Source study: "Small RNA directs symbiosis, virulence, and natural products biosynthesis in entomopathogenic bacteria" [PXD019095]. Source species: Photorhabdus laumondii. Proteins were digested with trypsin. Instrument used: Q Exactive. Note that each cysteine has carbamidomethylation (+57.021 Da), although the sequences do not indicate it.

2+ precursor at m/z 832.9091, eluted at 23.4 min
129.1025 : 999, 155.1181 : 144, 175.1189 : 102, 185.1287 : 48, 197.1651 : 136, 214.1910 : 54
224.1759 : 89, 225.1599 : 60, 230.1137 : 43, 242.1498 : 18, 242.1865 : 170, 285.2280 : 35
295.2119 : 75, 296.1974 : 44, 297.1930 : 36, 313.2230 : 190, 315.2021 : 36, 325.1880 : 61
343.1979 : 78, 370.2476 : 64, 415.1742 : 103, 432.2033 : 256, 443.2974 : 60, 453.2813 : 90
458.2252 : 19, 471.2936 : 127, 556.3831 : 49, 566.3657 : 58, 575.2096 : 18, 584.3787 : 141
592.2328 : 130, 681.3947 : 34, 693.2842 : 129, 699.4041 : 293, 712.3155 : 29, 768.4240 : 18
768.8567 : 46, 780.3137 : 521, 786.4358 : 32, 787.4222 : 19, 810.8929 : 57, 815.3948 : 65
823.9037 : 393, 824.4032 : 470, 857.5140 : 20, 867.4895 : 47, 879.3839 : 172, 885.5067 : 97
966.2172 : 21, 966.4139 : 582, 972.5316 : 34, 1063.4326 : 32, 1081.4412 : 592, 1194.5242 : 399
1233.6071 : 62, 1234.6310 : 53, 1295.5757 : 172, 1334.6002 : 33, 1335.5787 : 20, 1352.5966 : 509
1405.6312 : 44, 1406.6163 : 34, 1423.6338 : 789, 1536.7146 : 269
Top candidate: KLAGTLDSVSTCPCR, probability 0.99
Molecular formula: C67H117N21O24S2
Monoisotopic mass: 1663.8022 Da
Share of listed intensity explained: 83%
Bond coverage: 13 of 14
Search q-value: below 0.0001
Measured neutral mass: 1663.804 Da
Order not shown by the fragments: P13-C14
Labelled peaks: 1423.6338 = y13 | 1081.4412 = y9 | 966.4139 = y8 | 780.3137 = y6 | 1352.5966 = y12 | 824.4032 = p-NH3 2+ | 1194.5242 = y10 | 823.9037 = p-H2O 2+ | 699.4041 = b7 | 1536.7146 = y14 | 432.2033 = y3 | 313.2230 = b3 | 879.3839 = y7 | 1295.5757 = y11 | 242.1865 = b2 | 584.3787 = b6 | 592.2328 = y4 | 693.2842 = y5 | 471.2936 = b5 | 415.1742 = y3-NH3 | 175.1189 = y1 | 885.5067 = b9 | 453.2813 = b5-H2O | 224.1759 = b2-H2O | 343.1979 = int. LAGT | 295.2119 = b3-H2O | 370.2476 = b4 | 1233.6071 = b12 | 225.1599 = b2-NH3 | 443.2974 = a5 | 566.3657 = b6-H2O | 214.1910 = a2 | 1234.6310 = b12 isotope | 556.3831 = a6 | 185.1287 = int. LA | 867.4895 = b9-H2O | 768.8567 = y14 2+ | 1405.6312 = y13-H2O | 296.1974 = b3-NH3 | 230.1137 = int. AGT | 285.2280 = a3 | 681.3947 = b7-H2O | 1406.6163 = y13-NH3 | 972.5316 = b10 | 1063.4326 = y9-H2O | 786.4358 = b8 | 712.3155 = y13 2+ | 1335.5787 = y12-NH3 | 857.5140 = a9 | 768.4240 = b8-H2O | 242.1498 = int. LAG | 575.2096 = y4-NH3